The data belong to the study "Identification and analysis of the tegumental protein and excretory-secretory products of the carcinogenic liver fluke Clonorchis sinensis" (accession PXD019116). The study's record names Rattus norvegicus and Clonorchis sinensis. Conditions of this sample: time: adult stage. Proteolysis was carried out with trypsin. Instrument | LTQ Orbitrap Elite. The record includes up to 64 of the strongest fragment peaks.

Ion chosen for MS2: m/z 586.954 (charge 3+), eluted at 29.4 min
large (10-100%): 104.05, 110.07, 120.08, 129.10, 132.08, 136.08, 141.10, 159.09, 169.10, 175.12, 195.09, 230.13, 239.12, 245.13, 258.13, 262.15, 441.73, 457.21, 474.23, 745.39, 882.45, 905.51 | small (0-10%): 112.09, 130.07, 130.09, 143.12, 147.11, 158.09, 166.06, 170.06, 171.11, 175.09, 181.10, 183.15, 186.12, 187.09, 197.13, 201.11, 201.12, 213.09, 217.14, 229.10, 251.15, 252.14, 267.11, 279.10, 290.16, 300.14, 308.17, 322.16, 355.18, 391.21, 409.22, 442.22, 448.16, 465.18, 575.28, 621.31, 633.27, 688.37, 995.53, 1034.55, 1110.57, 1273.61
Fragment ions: [(175.12, "y1"), (262.15, "y2"), (474.23, "y4"), (575.28, "y5"), (688.37, "y6"), (745.39, "y7"), (882.45, "y8"), (441.73, "y8^2"), (995.53, "y9"), (1110.57, "y10"), (229.10, "b2"), (300.14, "b3"), (158.09, "y1-NH3"), (245.13, "y2-NH3"), (457.21, "y4-NH3"), (201.11, "a2"), (141.10, "internal PA-CO"), (143.12, "internal GL-CO"), (169.10, "internal PA"), (171.11, "internal GL"), (195.09, "internal HG"), (213.09, "internal PD"), (230.13, "internal AW-CO"), (251.15, "internal IH"), (258.13, "internal AW"), (279.10, "internal YD"), (308.17, "internal IHG"), (355.18, "internal PAW"), (409.22, "internal HGLT"), (465.18, "internal WYD"), (633.27, "internal PAWYD"), (104.05, "imm M"), (110.07, "imm H"), (112.09, "imm R-NH3"), (136.08, "imm Y"), (159.09, "imm W")]
Proposed peptide: MPAWYDIHGLTPDSR
Probability correct: 99%
Mods: none | Formula: C79H115N21O23S | Monoisotopic mass: 1757.8195 Da | Intensity explained: 75% | Backbone bonds with an ion: 11 of 14 | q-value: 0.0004 | Neutral mass: 1757.840 Da